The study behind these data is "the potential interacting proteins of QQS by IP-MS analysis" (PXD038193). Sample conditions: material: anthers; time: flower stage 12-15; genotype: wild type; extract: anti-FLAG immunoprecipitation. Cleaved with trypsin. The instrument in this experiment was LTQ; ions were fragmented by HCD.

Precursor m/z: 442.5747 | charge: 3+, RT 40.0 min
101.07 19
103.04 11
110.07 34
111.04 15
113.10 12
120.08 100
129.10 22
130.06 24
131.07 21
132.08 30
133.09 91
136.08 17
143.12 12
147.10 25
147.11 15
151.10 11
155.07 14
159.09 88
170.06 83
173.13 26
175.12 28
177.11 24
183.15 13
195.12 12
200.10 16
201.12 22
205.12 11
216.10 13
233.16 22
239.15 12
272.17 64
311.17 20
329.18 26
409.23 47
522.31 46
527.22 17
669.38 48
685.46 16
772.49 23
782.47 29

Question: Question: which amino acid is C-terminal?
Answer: R (arginine).

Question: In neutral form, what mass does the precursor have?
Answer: 1324.702 Da, found by subtracting 1.00728 from the m/z and multiplying the difference by 3.

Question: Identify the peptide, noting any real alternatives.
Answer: WGTAQLFLHPR (prob. 99%)

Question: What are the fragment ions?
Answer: Imm-Q at 101.07, Imm-H at 110.07, Imm-F at 120.08, Imm-W at 159.09, y1 at 175.12, int. AQ at 200.10, y3++ at 205.12, y2 at 272.17, y3 at 409.23, y4 at 522.31, b5-NH3 at 527.22, y5 at 669.38, y6 at 782.47

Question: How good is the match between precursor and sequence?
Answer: Theoretical m/z 442.5753; mass error -1.3 ppm.

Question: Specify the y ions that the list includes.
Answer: y1, y2, y3, y4, y5 and y6.

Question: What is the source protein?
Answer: Xylose isomerase (XYLA, Q9FKK7), residues 180 to 190; it is shared, with other genes numbering 5.

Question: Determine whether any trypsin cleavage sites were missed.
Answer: No missed sites.